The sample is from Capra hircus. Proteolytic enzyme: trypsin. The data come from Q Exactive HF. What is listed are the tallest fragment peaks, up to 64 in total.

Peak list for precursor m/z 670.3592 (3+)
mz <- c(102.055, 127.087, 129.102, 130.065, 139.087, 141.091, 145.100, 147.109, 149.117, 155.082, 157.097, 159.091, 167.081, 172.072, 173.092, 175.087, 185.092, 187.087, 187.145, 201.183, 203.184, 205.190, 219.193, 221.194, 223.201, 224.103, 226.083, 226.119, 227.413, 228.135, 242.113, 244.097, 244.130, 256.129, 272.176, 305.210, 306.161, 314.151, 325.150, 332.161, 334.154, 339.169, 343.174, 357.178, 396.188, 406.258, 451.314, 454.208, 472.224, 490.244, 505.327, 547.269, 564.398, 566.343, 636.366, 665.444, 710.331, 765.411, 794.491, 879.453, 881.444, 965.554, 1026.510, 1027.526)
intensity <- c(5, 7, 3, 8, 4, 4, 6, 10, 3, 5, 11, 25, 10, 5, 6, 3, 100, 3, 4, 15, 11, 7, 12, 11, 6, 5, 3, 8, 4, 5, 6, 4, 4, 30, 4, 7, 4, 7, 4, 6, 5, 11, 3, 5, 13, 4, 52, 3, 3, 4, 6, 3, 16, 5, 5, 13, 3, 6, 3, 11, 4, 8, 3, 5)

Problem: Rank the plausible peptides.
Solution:
#1 [+42.0106]-AAATGPSFWLGNETLK[+304.2054] (0.99)

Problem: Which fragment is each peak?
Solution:
102.055  imm E
127.087  int. GP-28
155.082  int. GP
157.097  a2
159.091  imm W
167.081  b2-18
172.072  int. GN
173.092  int. AT
185.092  b2
224.103  int. GPS-18
226.119  int. AAT-18
228.135  a3
242.113  int. GPS
244.130  int. AAT
256.129  b3
305.210  whole tag
306.161  int. FW-28
314.151  int. PSF-18
332.161  int. PSF
334.154  int. FW
339.169  b4-18
357.178  b4
396.188  b5-18
451.314  y1
564.398  y2
665.444  y3
794.491  y4
965.554  y6
1026.510  b10-18

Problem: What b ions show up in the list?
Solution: b2, b3 and b4.

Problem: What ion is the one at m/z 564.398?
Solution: At m/z 564.398: y2, corresponding to the last 2 residues (LK), charge 1+.

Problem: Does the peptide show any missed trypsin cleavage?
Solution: The peptide contains none.